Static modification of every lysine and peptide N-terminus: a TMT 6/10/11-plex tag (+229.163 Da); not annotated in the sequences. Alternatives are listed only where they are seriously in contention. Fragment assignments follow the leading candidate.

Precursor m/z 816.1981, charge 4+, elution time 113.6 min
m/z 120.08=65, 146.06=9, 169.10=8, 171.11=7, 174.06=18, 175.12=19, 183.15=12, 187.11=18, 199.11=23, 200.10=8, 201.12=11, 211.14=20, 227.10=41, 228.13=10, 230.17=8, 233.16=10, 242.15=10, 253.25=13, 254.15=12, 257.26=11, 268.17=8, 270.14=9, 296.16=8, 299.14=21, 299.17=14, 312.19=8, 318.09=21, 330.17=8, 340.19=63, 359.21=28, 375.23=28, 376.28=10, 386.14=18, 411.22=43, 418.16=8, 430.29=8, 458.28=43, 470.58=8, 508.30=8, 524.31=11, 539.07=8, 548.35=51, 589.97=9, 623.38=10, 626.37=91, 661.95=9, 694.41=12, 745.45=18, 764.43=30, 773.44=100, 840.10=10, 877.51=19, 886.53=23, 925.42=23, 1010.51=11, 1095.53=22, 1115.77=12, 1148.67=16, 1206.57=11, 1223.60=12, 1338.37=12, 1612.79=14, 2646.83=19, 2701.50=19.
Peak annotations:
  175.12 y1
  548.35 y4
  764.43 y6
  877.51 y7
  1148.67 y10
  359.21 b1
  458.28 b2
  626.37 b4
  773.44 b5
  886.53 b6
  430.29 a2
  745.45 a5
  268.17 int VPA
  318.09 int SDD
  330.17 int LTD
  340.19 int PEL
  411.22 int APEL
  120.08 F immonium
  230.17 tag ion
Plausible peptides:
1. EVPAFLNSSISDDVAPELASLLTDIIFR (0.90)
Modifications: only the fixed ones; Share of listed intensity explained: 52%; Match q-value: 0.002; From protein: TOG domain-containing protein (KIW84_030259, A0A9D5AZ25); Position in protein: 30-57; Organism: Pisum sativum; Order taken from the database: P3-A4, N7-L18, A19-L21, T23-D24, I25-F27

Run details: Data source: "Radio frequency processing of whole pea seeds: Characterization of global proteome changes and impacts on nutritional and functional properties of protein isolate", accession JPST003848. Taxonomy: Lathyrus oleraceus subsp. oleraceus. Recorded for this sample: material: seed protein isolate. The digestion used trypsin. Mass spectrometer used: Q Exactive.